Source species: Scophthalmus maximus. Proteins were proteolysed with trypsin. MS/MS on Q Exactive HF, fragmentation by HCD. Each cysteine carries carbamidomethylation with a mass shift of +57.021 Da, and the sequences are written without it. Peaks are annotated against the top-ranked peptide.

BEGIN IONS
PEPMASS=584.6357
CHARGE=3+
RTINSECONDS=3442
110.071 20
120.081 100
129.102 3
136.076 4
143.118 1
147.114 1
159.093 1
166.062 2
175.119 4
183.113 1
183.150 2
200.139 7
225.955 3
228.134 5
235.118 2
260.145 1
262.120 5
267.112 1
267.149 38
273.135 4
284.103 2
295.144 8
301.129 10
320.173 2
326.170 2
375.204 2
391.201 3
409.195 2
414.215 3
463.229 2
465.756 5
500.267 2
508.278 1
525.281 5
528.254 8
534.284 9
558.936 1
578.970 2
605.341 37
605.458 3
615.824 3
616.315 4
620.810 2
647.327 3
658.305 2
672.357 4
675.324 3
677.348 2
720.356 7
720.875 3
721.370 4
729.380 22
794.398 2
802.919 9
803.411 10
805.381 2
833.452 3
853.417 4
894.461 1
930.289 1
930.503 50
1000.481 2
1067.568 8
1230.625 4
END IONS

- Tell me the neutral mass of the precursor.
  With 1.00728 as the proton mass, (m/z − 1.00728) × 3 = 1750.885 Da.

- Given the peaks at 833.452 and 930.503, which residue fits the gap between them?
  gap=97.051; residue=proline (P); residue mass=97.053

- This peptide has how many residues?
  It contains 14 residues.

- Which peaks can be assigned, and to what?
  175.119 (y1), 605.341 (y5), 833.452 (y7), 930.503 (y8), 465.756 (y8++), 1067.568 (y9), 534.284 (y9++), 1230.625 (y10), 615.824 (y10++), 672.357 (y11++), 729.380 (y12++), 802.919 (y13++), 295.144 (b2), 320.173 (y2-H2O), 525.281 (y9-H2O++), 720.875 (y12-NH3++), 794.398 (y13-NH3++), 267.149 (a2), 200.139 (internal NI-CO), 228.134 (internal NI), 235.118 (internal HP), 262.120 (internal FN), 273.135 (internal YH-CO), 301.129 (internal YH), 326.170 (internal PLD), 375.204 (internal FNI), 414.215 (internal IYH), 463.229 (internal HPLD), 528.254 (internal NIYH), 110.071 (imm(H)), 120.081 (imm(F)), 136.076 (imm(Y))

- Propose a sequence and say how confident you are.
  FFNIYHPLDPVAYR
Probability correct: 99%
Could also be: none in contention

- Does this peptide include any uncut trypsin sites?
  No site was missed.

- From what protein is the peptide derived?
  SEC23 interacting protein (SEC23IP, A0A8D3BXS6), residues 798 to 811 (not unique: other genes encoding it, 2).

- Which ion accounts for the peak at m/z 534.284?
  For m/z 534.284, the assignment is y9++: the last 9 residues (HPLDPVAYR), charge 2+.